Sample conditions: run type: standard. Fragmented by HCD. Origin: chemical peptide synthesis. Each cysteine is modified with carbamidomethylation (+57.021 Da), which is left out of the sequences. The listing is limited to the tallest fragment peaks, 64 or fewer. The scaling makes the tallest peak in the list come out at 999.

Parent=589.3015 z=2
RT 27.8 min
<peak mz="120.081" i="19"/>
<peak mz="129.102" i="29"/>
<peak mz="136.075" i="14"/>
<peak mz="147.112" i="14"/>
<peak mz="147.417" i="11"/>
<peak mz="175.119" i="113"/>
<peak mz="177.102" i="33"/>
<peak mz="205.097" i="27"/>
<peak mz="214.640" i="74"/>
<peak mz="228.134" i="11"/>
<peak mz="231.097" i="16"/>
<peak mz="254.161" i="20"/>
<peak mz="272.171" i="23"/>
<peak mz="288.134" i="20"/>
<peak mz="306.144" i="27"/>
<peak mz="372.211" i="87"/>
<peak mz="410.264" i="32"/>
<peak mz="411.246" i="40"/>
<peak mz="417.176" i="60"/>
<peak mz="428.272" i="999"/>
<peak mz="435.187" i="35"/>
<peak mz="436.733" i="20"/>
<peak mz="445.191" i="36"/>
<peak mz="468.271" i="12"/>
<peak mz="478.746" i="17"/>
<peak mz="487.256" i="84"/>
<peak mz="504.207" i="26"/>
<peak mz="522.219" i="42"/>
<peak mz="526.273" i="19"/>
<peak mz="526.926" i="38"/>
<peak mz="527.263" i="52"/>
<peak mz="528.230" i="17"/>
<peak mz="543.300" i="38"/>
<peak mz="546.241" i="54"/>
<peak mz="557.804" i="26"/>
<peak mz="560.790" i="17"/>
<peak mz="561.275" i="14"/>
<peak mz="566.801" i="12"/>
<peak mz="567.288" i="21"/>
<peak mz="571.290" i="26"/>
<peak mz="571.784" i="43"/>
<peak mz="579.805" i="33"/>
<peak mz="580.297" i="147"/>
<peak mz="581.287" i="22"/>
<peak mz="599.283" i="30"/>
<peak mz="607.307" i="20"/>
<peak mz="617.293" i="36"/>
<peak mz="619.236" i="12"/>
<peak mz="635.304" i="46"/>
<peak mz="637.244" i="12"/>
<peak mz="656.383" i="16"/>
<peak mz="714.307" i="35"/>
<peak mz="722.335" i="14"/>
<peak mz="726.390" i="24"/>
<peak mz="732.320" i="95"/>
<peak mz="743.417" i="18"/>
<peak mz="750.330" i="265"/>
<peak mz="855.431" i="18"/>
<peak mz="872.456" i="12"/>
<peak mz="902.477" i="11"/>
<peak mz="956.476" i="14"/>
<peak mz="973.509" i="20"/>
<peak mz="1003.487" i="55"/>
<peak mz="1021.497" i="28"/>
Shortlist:
  GFTESLDPRR | 99%
Theoretical neutral mass: 1176.5887 Da | Share of listed intensity explained: 80% | Cleavages seen: 8 of 9 | Precursor neutral mass: 1176.588 Da | Order taken from the database: P8-R9
Fragment assignments:
<peak mz="120.081" i="19"/> "imm. F"
<peak mz="129.102" i="29"/> "n/a"
<peak mz="136.075" i="14"/> "n/a"
<peak mz="147.112" i="14"/> "n/a"
<peak mz="147.417" i="11"/> "n/a"
<peak mz="175.119" i="113"/> "y1"
<peak mz="177.102" i="33"/> "a2"
<peak mz="205.097" i="27"/> "b2"
<peak mz="214.640" i="74"/> "n/a"
<peak mz="228.134" i="11"/> "n/a"
<peak mz="231.097" i="16"/> "internal TE"
<peak mz="254.161" i="20"/> "internal PR"
<peak mz="272.171" i="23"/> "n/a"
<peak mz="288.134" i="20"/> "b3-H2O"
<peak mz="306.144" i="27"/> "b3"
<peak mz="372.211" i="87"/> "y6++"
<peak mz="410.264" i="32"/> "y3-H2O"
<peak mz="411.246" i="40"/> "y3-NH3"
<peak mz="417.176" i="60"/> "b4-H2O"
<peak mz="428.272" i="999"/> "y3"
<peak mz="435.187" i="35"/> "b4"
<peak mz="436.733" i="20"/> "y7++"
<peak mz="445.191" i="36"/> "internal ESLD"
<peak mz="468.271" i="12"/> "n/a"
<peak mz="478.746" i="17"/> "y8-NH3++"
<peak mz="487.256" i="84"/> "y8++"
<peak mz="504.207" i="26"/> "b5-H2O"
<peak mz="522.219" i="42"/> "b5"
<peak mz="526.273" i="19"/> "y4-NH3"
<peak mz="526.926" i="38"/> "n/a"
<peak mz="527.263" i="52"/> "n/a"
<peak mz="528.230" i="17"/> "n/a"
<peak mz="543.300" i="38"/> "y4"
<peak mz="546.241" i="54"/> "n/a"
<peak mz="557.804" i="26"/> "n/a"
<peak mz="560.790" i="17"/> "y9++"
<peak mz="561.275" i="14"/> "n/a"
<peak mz="566.801" i="12"/> "n/a"
<peak mz="567.288" i="21"/> "n/a"
<peak mz="571.290" i="26"/> "n/a"
<peak mz="571.784" i="43"/> "n/a"
<peak mz="579.805" i="33"/> "n/a"
<peak mz="580.297" i="147"/> "parent-H2O++"
<peak mz="581.287" i="22"/> "n/a"
<peak mz="599.283" i="30"/> "n/a"
<peak mz="607.307" i="20"/> "a6"
<peak mz="617.293" i="36"/> "b6-H2O"
<peak mz="619.236" i="12"/> "n/a"
<peak mz="635.304" i="46"/> "b6"
<peak mz="637.244" i="12"/> "n/a"
<peak mz="656.383" i="16"/> "y5"
<peak mz="714.307" i="35"/> "n/a"
<peak mz="722.335" i="14"/> "a7"
<peak mz="726.390" i="24"/> "y6-NH3"
<peak mz="732.320" i="95"/> "b7-H2O"
<peak mz="743.417" i="18"/> "y6"
<peak mz="750.330" i="265"/> "b7"
<peak mz="855.431" i="18"/> "y7-NH3"
<peak mz="872.456" i="12"/> "y7"
<peak mz="902.477" i="11"/> "n/a"
<peak mz="956.476" i="14"/> "y8-NH3"
<peak mz="973.509" i="20"/> "y8"
<peak mz="1003.487" i="55"/> "b9"
<peak mz="1021.497" i="28"/> "n/a"